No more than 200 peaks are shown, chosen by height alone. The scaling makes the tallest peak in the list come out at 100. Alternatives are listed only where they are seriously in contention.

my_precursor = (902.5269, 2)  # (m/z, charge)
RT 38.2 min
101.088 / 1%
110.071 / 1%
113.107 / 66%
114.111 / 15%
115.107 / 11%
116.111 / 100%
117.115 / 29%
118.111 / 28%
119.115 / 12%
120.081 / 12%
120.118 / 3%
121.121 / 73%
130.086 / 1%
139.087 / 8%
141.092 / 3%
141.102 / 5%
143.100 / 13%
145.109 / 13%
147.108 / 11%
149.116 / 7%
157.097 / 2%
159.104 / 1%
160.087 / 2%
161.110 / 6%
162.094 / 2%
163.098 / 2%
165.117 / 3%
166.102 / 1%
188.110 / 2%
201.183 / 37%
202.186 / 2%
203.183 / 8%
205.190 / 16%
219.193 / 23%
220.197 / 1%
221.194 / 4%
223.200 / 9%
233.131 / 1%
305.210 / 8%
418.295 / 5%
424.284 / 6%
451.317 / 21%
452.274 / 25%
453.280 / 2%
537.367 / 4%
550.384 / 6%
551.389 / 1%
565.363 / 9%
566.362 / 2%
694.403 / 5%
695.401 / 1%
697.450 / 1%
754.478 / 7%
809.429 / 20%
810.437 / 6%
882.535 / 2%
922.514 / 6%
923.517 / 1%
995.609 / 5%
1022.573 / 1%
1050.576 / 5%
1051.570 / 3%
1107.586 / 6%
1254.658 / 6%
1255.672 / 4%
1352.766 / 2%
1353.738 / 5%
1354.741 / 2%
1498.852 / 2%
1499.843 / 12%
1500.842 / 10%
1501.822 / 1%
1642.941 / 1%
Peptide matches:
1) (itraq8)-FLEDLQGFVK(itraq8)	very high, 99%
Modifications: an iTRAQ 8-plex tag on the N-terminus and an iTRAQ 8-plex tag on K10
Formula: C71[13C]14H134N18[15N]2O22
Monoisotopic mass: 1803.0392 Da
Intensity explained: 69%
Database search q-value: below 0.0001
Protein's organism: Acanthochromis polyacanthus
Precursor neutral mass: 1803.039 Da
Residues whose order the peaks leave open: none
Fragment ions:
ion	m/z
reporter ion	116.111
reporter ion	121.121
reporter ion	113.107
reporter ion	117.115
reporter ion	118.111
b1	452.274
y1	451.317
b4	809.429
reporter ion	114.111
reporter ion	119.115
reporter ion	115.107
b2	565.363
cleaved tag	305.210
y4	754.478
a1	424.284
b5	922.514
y2	550.384
b4 13C	810.437
b8	1254.658
b7	1107.586
b6	1050.576
y6	995.609
b3	694.403
b9	1353.738
b8 13C	1255.672
a2	537.367
reporter ion	120.118
b6 13C	1051.570
b1 13C	453.280
y9	1352.766
b9 13C	1354.741
b2 13C	566.362
y5	882.535
b5 13C	923.517
y3	697.450
b3 13C	695.401
y2 13C	551.389
a6	1022.573

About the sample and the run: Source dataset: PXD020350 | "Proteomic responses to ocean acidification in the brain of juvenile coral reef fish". This sample is of Acanthochromis polyacanthus origin. Conditions of this sample: material: whole brain; time: juvenile, 5 weeks old; extract: protein, tryptic peptides, SCX fractionated; mixed channels: control and elevated CO2 (short-term, long-term, inter-generational) for sensitive and tolerant parental phenotypes. The proteins had been digested by trypsin. The peptides were measured on Q Exactive HF.